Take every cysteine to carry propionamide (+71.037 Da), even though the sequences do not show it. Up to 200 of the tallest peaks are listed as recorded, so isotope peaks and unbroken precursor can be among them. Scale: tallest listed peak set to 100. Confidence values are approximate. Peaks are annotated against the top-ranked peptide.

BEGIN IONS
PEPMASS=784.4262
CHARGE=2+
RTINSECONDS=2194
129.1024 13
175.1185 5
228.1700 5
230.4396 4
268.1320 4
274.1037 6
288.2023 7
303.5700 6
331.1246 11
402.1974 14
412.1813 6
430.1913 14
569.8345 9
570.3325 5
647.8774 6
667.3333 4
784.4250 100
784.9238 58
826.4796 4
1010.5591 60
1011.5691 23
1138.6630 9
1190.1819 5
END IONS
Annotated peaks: prec(2+) (784.4250), y_9 (1010.5591), prec(2+)+i (784.9238), y_9+i (1011.5691), b_5 (430.1913), a_5 (402.1974), b_4 (331.1246), y_10 (1138.6630), y_10(2+) (569.8345), y_2 (288.2023), b_5-H2O (412.1813), y_12(2+) (647.8774), b_3 (274.1037), VK internal (228.1700), y_1 (175.1185), y_10(2+)+i (570.3325), y_7 (826.4796)
Best hit: SGEGVKPSPAQLELR, 0.99
Error: +0.8 ppm
Share of listed intensity explained: 90%
Bond coverage: 7 of 14
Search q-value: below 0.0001
Taxon: Bos taurus

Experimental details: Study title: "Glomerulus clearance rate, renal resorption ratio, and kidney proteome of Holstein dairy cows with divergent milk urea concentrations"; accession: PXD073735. The sample originates from Bos taurus. The sample: strain: German Holstein; material: kidney cortex and medulla; medium: total mixed ration, 15% crude protein. Protein digestion was performed with trypsin. The spectra were recorded on Q Exactive HF.